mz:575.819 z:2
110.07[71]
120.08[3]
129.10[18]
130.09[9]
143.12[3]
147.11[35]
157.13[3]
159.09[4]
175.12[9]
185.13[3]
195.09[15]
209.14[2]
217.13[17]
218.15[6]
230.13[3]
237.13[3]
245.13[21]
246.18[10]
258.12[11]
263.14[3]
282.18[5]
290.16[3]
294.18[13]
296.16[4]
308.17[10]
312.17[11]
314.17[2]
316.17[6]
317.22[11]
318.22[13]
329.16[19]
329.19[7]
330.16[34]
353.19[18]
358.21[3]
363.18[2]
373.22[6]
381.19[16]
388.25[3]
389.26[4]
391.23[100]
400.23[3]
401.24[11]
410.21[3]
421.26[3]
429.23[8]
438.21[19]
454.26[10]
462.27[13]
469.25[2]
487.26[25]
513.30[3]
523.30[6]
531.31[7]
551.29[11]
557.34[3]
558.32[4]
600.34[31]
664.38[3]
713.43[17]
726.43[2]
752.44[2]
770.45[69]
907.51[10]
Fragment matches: 175.12 [y1 +R] | 329.19 [y3 +PG] | 487.26 [y5 +GT] | 600.34 [y6 +I] | 713.43 [y7 +I] | 770.45 [y8 +G] | 907.51 [y9 +H] | 454.26 [y9++] | 381.19 [b4] | 438.21 [b5 +G] | 551.29 [b6 +I] | 664.38 [b7 +I] | 312.17 [y3-NH3] | 469.25 [y5-H2O] | 752.44 [y8-H2O] | 523.30 [y11-H2O++] | 363.18 [b4-H2O] | 353.19 [a4] | 410.21 [a5] | 195.09 [internal HG] | 209.14 [internal VH-CO] | 237.13 [internal VH] | 308.17 [internal HGI] | 421.26 [internal HGII] | 110.07 [Imm-H]
Ranking:
1) SGVHGIIGTPGR (confidence 0.99)
Mods: none
Calculated monoisotopic mass: 1149.6255 Da
Explained intensity: 47%
Cleavages seen: 7 of 11
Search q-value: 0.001
Protein match: RNA helicase (PCOR1329_LOCUS11503, A0ABN9QJ04)
Protein positions: 226-237
Neutral mass: 1149.623 Da
Residues whose order the peaks leave open: S1-V3, G8-T9, P10-G11

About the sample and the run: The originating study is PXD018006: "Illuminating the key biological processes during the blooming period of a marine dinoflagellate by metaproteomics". Source organism: Prorocentrum donghaiense. Proteins were digested with trypsin. Data were collected with HCD fragmentation on Q Exactive HF.